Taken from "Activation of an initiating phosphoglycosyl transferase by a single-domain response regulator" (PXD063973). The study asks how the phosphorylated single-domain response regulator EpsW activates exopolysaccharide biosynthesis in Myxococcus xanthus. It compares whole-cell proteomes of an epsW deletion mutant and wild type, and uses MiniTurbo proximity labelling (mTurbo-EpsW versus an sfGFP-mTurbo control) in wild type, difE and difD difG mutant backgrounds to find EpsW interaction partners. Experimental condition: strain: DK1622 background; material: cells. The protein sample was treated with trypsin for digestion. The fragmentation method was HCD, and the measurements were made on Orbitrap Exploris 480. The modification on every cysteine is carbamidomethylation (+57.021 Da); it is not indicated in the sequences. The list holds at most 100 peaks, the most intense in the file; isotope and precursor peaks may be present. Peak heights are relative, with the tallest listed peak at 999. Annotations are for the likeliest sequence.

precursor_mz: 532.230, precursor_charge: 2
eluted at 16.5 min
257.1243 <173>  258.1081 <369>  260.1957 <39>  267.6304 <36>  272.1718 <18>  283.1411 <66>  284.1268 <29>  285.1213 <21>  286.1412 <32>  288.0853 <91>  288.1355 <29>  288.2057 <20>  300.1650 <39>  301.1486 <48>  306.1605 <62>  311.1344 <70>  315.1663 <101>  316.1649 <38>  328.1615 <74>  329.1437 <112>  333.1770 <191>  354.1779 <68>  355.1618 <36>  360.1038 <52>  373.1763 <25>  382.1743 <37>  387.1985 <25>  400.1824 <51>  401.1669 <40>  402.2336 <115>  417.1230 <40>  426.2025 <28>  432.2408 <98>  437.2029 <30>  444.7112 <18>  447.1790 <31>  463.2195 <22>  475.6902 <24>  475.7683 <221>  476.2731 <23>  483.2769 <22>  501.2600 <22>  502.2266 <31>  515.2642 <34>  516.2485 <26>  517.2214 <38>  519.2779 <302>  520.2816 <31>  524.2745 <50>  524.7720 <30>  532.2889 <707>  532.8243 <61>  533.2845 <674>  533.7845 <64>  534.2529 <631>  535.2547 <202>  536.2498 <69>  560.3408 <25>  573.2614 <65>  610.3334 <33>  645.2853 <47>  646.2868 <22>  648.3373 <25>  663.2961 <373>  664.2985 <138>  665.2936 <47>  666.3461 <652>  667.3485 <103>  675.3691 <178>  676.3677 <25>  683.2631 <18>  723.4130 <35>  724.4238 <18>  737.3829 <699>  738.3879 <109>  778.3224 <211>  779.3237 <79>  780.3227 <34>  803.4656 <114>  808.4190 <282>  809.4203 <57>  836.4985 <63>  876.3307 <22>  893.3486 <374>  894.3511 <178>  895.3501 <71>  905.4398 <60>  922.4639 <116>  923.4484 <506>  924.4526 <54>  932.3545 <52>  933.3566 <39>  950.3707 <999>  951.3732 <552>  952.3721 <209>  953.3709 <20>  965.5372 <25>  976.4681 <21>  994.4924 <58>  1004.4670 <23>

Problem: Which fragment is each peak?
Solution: y2 +MR at 306.1605; y3 +M at 437.2029; y4 +P at 534.2529; y4++ at 267.6304; y5 +E at 663.2961; y6 +D at 778.3224; y7 +N(+0.98) at 893.3486; y7++ at 447.1790; y8 +G at 950.3707; y8++ at 475.6902; b3 +LGN(+0.98) at 286.1412; b4 +D at 401.1669; y4-NH3 at 517.2214; y5-H2O at 645.2853; y7-NH3 at 876.3307; y8-H2O at 932.3545; int(GN(+0.98)D) at 288.0853; int(N(+0.98)DE) at 360.1038; int(GN(+0.98)DE) at 417.1230; y4 iso1 at 535.2547; y5-H2O iso1 at 646.2868; y5 iso1 at 664.2985; y6 iso1 at 779.3237; y6 iso2 at 780.3227; y7 iso1 at 894.3511; y7 iso2 at 895.3501; y8-H2O iso1 at 933.3566; y8 iso1 at 951.3732; y8 iso2 at 952.3721; y8 iso3 at 953.3709

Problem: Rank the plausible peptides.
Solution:
#1 LGN(+0.98)DEPMMR (very strong, 99%)

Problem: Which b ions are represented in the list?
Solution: b3 and b4.

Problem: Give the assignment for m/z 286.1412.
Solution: m/z 286.1412 = b3; the first 3 residues (LGN), charge 1+.

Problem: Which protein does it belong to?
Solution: Protein RecA 2 (recA2, P48292), residues 30 to 38.